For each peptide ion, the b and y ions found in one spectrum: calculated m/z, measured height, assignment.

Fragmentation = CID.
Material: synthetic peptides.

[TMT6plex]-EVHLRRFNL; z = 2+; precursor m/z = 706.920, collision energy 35
359.213	7	b1
432.766	1	b5^2
458.281	3	b2
510.817	8	b6^2
527.817	28	y8^2
549.314	5	y4
584.351	4	b7^2
595.340	4	b3
641.372	100	b8^2
818.500	1	y6
864.525	4	b5
955.558	1	y7
1054.627	4	y8

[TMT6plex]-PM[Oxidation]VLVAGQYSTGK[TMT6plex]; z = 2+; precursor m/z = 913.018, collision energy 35
376.276	22	y1
433.297	41	y2
474.258	5	b2
534.345	14	y3
570.317	5	y9^2
573.327	22	b3
621.377	24	y4
626.859	5	y10^2
686.411	35	b4
749.910	3	y12^2
784.440	27	y5
785.479	46	b5
856.516	38	b6
969.520	78	y7
1040.557	100	y8
1041.596	41	b8
1139.626	54	y9
1204.660	11	b9
1252.710	41	y10
1291.692	5	b10
1351.778	8	y11
1392.740	3	b11
1449.761	5	b12

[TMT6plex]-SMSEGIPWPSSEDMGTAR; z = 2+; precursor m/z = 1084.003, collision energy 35
317.202	1	b1
404.225	2	y4
448.243	4	b2
535.275	50	b3
650.293	6	y6
664.317	18	b4
721.339	55	b5
779.335	2	y7
834.423	82	b6
866.367	3	y8
931.476	4	b7
953.399	4	y9
1050.452	32	y10
1117.555	16	b8
1236.531	4	y11
1301.640	1	b10
1333.584	100	y12
1388.672	1	b11
1446.668	3	y13
1503.690	15	y14
1517.714	4	b12
1632.741	24	b13
1719.764	3	y16
1763.782	1	b14
1850.805	2	y17
1992.888	1	b17

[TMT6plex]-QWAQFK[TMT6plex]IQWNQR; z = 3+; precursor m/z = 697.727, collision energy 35
303.178	4	y2
358.229	33	b1
366.183	3	y5^2
417.220	9	y3
544.308	22	b2
601.354	12	y7^2
603.300	24	y4
615.345	27	b3
624.369	100	b6^2
674.888	23	y8^2
680.911	53	b7^2
731.358	48	y5
738.917	21	y9^2
743.404	17	b4
744.940	75	b8^2
774.436	48	y10^2
837.980	18	b9^2
844.442	25	y6
867.476	66	y11^2
890.472	15	b5
895.001	54	b10^2
959.030	87	b11^2
1201.700	4	y7
1247.730	2	b6
1348.769	4	y8
1360.814	2	b7
1476.827	1	y9
1547.864	2	y10

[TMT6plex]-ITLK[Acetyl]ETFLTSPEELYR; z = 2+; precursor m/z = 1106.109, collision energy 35
338.182	2	y2
343.254	17	b1
444.302	27	b2
451.266	15	y3
497.746	4	y8^2
557.386	28	b3
580.309	26	y4
659.895	2	b9^2
709.352	5	y5
727.492	61	b4
751.937	1	b11^2
806.404	61	y6
816.458	1	b12^2
827.920	2	y13^2
856.534	78	b5
880.980	2	b13^2
884.462	3	y14^2
893.436	78	y7
934.986	2	y15^2
937.522	6	b14^2
957.582	55	b6
994.484	92	y8
1019.053	5	b15^2
1107.568	2	y9
1217.734	76	b8
1254.636	61	y10
1318.782	41	b9
1355.684	100	y11
1405.814	11	b10
1484.727	79	y12
1631.909	8	b12
1654.832	58	y13
1760.952	7	b13
1767.916	27	y14
1868.964	83	y15
1874.036	5	b14

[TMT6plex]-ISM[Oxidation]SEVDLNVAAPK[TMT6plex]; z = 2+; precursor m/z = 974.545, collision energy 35
343.254	5	b1
376.276	19	y1
430.286	3	b2
473.328	100	y2
528.816	18	y8^2
544.366	17	y3
577.322	2	b3
615.403	20	y4
642.872	1	y10^2
664.354	2	b4
686.388	1	y11^2
714.471	9	y5
793.396	7	b5
803.421	2	y13^2
828.514	18	y6
892.465	12	b6
941.598	64	y7
1007.492	31	b7
1056.625	15	y8
1120.576	8	b8
1155.693	9	y9
1234.619	9	b9
1284.736	4	y10
1333.687	16	b10
1371.768	4	y11
1404.724	19	b11
1475.761	51	b12
1518.803	1	y12
1572.814	4	b13
1605.836	5	y13

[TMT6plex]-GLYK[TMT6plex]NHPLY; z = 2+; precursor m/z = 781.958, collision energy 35
287.192	2	b1
392.218	7	y3
400.276	3	b2
460.802	2	b4^2
517.824	13	b5^2
529.277	1	y4
563.339	5	b3
586.353	100	b6^2
634.879	15	b7^2
643.320	2	y5
691.421	62	b8^2
920.597	5	b4
1000.578	4	y6
1034.640	13	b5
1163.641	4	y7
1171.699	26	b6

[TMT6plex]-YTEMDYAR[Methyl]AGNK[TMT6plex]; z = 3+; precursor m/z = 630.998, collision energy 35
376.276	4	y1
393.234	6	b1
394.751	2	y5^2
430.269	3	y6^2
490.319	4	y2
494.281	4	b2
511.801	100	y7^2
547.340	16	y3
569.314	3	y8^2
618.377	18	y4
623.324	12	b3
637.308	1	b8^2
699.356	4	y10^2
749.880	21	y11^2
754.364	4	b4
758.359	6	b11^2
859.531	12	y6
869.391	89	b5
1032.455	7	b6
1103.492	10	b7

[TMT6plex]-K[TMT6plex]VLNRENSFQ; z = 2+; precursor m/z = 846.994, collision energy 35
294.145	2	y2
495.220	2	y4
535.366	11	b5^2
553.783	3	y9^2
587.428	35	b1
599.887	28	b6^2
624.262	1	y5
656.909	12	b7^2
686.497	37	b2
700.425	41	b8^2
773.959	100	b9^2
780.363	10	y6
799.581	15	b3
894.406	14	y7
913.624	11	b4
1007.490	16	y8
1069.725	2	b5
1106.559	25	y9
1198.767	3	b6
1312.810	2	b7
1399.842	2	b8
1546.911	4	b9

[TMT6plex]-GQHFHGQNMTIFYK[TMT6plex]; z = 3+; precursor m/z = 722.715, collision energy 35
376.276	22	y1
415.250	16	b2
418.722	6	b5^2
447.233	5	b6^2
511.262	16	b7^2
539.339	26	y2
552.309	11	b3
568.283	39	b8^2
573.315	1	y7^2
633.804	19	b9^2
665.855	3	y9^2
684.327	20	b10^2
686.407	57	y3
699.378	22	b4
734.384	7	y10^2
740.870	17	b11^2
799.492	28	y4
807.919	4	y11^2
814.404	21	b12^2
836.436	13	b5
876.448	2	y12^2
893.458	3	b6
895.935	3	b13^2
900.539	26	y5
1021.517	1	b7
1031.580	100	y6
1145.623	6	y7
1273.681	1	y8
1330.703	4	y9

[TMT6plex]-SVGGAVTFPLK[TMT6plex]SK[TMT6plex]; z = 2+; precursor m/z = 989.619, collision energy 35
317.202	4	b1
376.276	63	y1
416.271	13	b2
463.308	13	y2
473.292	24	b3
530.314	14	b4
589.389	4	y6^2
601.351	31	b5
639.913	10	y7^2
689.447	4	y8^2
700.419	38	b6
753.476	8	y10^2
758.469	21	b11^2
781.987	11	y11^2
801.467	45	b7
801.985	25	b12^2
820.566	21	y3
831.521	18	y12^2
933.650	49	y4
948.535	100	b8
1030.703	89	y5
1045.588	7	b9
1158.672	1	b10
1177.771	35	y6
1278.819	34	y7
1377.887	18	y8
1448.924	7	y9
1505.946	6	y10
1515.930	7	b11
1562.967	11	y11
1602.962	13	b12
1662.035	4	y12

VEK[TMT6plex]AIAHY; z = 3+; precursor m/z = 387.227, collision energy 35
182.081	9	y1
229.118	9	b2
287.653	27	y5^2
293.692	27	b3^2
421.271	36	b6^2
466.282	55	y6^2
489.800	36	b7^2
503.261	64	y4
574.298	100	y5